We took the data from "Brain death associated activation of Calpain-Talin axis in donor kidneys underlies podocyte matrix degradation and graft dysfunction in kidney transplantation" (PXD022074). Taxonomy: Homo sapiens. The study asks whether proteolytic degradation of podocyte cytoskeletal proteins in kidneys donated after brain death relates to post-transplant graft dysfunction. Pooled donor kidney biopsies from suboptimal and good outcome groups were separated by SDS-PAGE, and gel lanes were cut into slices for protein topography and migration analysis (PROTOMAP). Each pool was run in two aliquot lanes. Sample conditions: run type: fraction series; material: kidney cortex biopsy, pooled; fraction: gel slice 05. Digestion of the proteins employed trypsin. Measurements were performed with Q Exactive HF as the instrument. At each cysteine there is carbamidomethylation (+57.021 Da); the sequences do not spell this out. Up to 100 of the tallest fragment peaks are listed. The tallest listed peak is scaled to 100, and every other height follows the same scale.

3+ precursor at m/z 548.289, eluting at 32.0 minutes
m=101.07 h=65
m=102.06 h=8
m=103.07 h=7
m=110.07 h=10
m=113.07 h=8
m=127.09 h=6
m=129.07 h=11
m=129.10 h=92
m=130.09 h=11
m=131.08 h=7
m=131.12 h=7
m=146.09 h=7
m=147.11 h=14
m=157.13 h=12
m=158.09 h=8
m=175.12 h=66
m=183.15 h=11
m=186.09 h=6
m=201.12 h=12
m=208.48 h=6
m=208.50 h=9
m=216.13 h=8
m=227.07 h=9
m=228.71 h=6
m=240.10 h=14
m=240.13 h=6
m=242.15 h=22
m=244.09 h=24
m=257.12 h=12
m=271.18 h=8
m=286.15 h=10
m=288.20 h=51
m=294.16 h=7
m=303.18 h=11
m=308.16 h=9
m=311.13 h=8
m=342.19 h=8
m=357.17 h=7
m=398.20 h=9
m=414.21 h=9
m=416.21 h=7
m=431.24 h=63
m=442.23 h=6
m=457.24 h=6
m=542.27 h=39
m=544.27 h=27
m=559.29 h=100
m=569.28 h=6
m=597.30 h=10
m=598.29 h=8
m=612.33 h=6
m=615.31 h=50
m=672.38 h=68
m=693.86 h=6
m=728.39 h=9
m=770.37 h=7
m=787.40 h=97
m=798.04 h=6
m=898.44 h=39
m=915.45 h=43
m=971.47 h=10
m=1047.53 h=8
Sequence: ASKEQALQDLQQQR
ID confidence: 0.99
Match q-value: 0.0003; Protein: Early endosome antigen 1 (EEA1, Q15075); Residues: 744-757; Order not shown by the fragments: A1-E4
Fragment annotation:
mz,ion
101.07,immonium Q
102.06,immonium E
131.08,a2+
158.09,y1-NH3+
175.12,y1+
216.13,int(SK)
242.15,int(LQ)
244.09,int(QD)
257.12,int(QQ)
286.15,y2-NH3+
303.18,y2+
308.16,b6++
357.17,int(LQD)
398.20,b4-H2O+
414.21,y3-NH3+
416.21,b4+
431.24,y3+
457.24,int(KEQA)
542.27,y4-NH3+
544.27,b5+
559.29,y4+
597.30,b6-H2O+
598.29,b6-NH3+
615.31,b6+
672.38,y5+
728.39,b7+
770.37,y6-NH3+
787.40,y6+
898.44,y7-NH3+
915.45,y7+
971.47,b9+